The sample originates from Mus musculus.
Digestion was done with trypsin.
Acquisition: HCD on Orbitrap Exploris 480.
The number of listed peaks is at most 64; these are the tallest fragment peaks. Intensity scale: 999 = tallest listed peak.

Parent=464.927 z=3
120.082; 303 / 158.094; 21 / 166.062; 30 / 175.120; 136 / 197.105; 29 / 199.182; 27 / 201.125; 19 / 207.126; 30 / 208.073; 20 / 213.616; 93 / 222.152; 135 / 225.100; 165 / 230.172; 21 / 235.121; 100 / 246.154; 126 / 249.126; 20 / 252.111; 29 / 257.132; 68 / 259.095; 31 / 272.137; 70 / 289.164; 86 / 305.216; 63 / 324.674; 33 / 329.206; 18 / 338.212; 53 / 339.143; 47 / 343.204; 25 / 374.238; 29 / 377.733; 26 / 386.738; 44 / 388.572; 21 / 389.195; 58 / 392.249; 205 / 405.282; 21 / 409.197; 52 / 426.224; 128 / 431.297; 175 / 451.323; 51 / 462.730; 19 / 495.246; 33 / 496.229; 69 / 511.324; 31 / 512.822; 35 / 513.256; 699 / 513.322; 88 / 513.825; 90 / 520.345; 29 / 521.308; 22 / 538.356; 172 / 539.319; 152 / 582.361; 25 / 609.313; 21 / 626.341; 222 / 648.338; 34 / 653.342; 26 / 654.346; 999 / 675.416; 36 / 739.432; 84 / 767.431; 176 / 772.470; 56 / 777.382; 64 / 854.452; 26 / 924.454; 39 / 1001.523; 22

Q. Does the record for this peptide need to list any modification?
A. Yes. Modification(s): a TMTpro tag on the N-terminus.

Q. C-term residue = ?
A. The residue is arginine (R).

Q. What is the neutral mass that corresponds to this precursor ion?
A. From (m/z − 1.00728) × 3 we get 1391.759 Da.

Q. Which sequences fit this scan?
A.
* [TMTpro]-SFDLISHNR: 99%

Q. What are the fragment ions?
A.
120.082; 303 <immonium F> / 158.094; 21 <y1-NH3> / 166.062; 30 <?> / 175.120; 136 <y1> / 197.105; 29 <internal-SH-CO> / 199.182; 27 <?> / 201.125; 19 <internal-IS> / 207.126; 30 <?> / 208.073; 20 <?> / 213.616; 93 <y3++> / 222.152; 135 <?> / 225.100; 165 <internal-SH> / 230.172; 21 <?> / 235.121; 100 <?> / 246.154; 126 <?> / 249.126; 20 <?> / 252.111; 29 <internal-HN> / 257.132; 68 <y4++> / 259.095; 31 <?> / 272.137; 70 <y2-NH3> / 289.164; 86 <y2> / 305.216; 63 <cleaved tag> / 324.674; 33 <?> / 329.206; 18 <?> / 338.212; 53 <?> / 339.143; 47 <internal-SHN> / 343.204; 25 <?> / 374.238; 29 <?> / 377.733; 26 <?> / 386.738; 44 <?> / 388.572; 21 <?> / 389.195; 58 <?> / 392.249; 205 <b1> / 405.282; 21 <?> / 409.197; 52 <y3-NH3> / 426.224; 128 <y3> / 431.297; 175 <?> / 451.323; 51 <?> / 462.730; 19 <?> / 495.246; 33 <y4-H2O> / 496.229; 69 <y4-NH3> / 511.324; 31 <a2> / 512.822; 35 <?> / 513.256; 699 <y4> / 513.322; 88 <?> / 513.825; 90 <?> / 520.345; 29 <?> / 521.308; 22 <b2-H2O> / 538.356; 172 <?> / 539.319; 152 <b2> / 582.361; 25 <?> / 609.313; 21 <y5-NH3> / 626.341; 222 <y5> / 648.338; 34 <?> / 653.342; 26 <?> / 654.346; 999 <b3> / 675.416; 36 <?> / 739.432; 84 <y6> / 767.431; 176 <b4> / 772.470; 56 <?> / 777.382; 64 <?> / 854.452; 26 <y7> / 924.454; 39 <?> / 1001.523; 22 <y8>

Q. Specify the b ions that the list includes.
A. b1, b2, b3 and b4.